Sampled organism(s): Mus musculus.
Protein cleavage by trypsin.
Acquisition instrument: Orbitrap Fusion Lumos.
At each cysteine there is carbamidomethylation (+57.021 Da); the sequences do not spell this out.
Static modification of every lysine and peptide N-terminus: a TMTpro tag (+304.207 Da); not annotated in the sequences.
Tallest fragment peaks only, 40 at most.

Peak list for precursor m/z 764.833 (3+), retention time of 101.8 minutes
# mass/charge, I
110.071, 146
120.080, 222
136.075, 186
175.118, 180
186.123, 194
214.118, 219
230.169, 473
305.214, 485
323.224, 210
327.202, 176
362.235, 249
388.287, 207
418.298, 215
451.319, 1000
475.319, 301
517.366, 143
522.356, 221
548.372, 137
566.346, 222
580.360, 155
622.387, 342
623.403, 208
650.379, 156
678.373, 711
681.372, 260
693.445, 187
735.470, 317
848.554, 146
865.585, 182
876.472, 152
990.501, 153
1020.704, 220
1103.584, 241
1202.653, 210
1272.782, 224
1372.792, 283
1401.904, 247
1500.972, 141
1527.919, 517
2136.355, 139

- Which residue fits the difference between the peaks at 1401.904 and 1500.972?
  Measured gap 99.068 versus residue mass 99.068: a match to valine (V).

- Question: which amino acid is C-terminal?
  K, lysine.

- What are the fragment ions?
  cleaved tag 305.214
LNV internal 327.202
b1 362.235
y1 451.319
b2 475.319
y2 580.360
y3 693.445
b11-NH3++ 848.554
b4 1020.704
y9 1272.782
b8 1401.904
b9 1500.972

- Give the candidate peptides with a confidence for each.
  GLLKPGLNVVLEK, 99%

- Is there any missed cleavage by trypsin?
  No.

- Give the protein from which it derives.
  Probable rRNA-processing protein EBP2 (Ebna1bp2, Q9D903), residues 30 to 42.

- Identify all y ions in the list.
  y1, y2, y3 and y9.